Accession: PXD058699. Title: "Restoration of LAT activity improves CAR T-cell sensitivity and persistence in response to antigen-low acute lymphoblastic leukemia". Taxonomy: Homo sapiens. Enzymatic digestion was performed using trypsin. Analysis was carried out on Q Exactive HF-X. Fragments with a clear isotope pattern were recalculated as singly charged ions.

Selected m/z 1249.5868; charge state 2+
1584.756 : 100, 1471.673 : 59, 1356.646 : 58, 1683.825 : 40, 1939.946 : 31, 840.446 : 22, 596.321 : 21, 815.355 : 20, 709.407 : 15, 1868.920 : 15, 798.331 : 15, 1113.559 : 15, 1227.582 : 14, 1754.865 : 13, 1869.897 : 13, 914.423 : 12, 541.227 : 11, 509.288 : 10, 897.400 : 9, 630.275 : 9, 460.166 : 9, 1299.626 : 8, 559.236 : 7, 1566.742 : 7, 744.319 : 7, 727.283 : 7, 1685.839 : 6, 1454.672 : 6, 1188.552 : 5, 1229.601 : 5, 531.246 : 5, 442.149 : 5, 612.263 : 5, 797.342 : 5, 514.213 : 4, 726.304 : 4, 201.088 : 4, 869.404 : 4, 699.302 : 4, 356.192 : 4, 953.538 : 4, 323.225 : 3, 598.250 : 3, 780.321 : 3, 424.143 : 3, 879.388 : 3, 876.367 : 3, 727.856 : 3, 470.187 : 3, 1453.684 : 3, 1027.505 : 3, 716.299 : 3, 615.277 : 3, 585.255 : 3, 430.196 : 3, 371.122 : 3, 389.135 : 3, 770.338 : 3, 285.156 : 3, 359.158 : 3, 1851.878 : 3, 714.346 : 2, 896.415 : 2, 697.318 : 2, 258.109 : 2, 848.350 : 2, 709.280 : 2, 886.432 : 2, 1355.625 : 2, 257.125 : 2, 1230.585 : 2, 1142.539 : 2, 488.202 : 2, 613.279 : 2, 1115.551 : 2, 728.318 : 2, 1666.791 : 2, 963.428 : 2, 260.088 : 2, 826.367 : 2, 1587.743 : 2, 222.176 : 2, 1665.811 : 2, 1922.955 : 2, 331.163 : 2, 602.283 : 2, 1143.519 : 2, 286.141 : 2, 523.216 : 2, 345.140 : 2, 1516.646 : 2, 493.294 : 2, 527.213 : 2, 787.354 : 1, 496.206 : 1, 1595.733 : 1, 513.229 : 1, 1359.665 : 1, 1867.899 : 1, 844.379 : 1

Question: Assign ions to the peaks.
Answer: y2 at 222.176, y3 at 323.225, y5 at 509.288, y6 at 596.321, y7 at 709.407, y8 at 840.446, y9 at 953.538, y10 at 1113.559, y12 at 1299.626, y13 at 1356.646, y14 at 1471.673, y15 at 1584.756, y16 at 1683.825, y17 at 1754.865, y18 at 1868.920, y19 at 1939.946, b2 at 201.088, b3 at 258.109, b4 at 345.140, b5 at 460.166, b6 at 559.236, b7 at 630.275, b8 at 744.319, b9 at 815.355, b10 at 914.423, b11 at 1027.505, b12 at 1142.539, y15-H2O at 1566.742, y16-H2O at 1665.811, y16-NH3 at 1666.791, y18-NH3 at 1851.878, b6-H2O at 541.227, b7-H2O at 612.263, b8-H2O at 726.304, b9-H2O at 797.342, b9-NH3 at 798.331, b10-H2O at 896.415, b10-NH3 at 897.400, a6 at 531.246, a7 at 602.283, a10 at 886.432, int. ANA at 257.125, int. GSD at 260.088, int. VAN at 285.156, int. DVA at 286.141, int. VANA at 356.192, int. GSDV at 359.158, int. EGSD at 389.135

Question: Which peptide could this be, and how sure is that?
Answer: AEGSDVANAVLDGADC[Carbamidomethyl]IMLSGETAK[Label:2H(4)], secure

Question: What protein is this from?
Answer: Pyruvate kinase PKM (PKM, P14618), residues 343 to 367.

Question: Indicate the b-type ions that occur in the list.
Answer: b2, b3, b4, b5, b6, b7, b8, b9, b10, b11 and b12.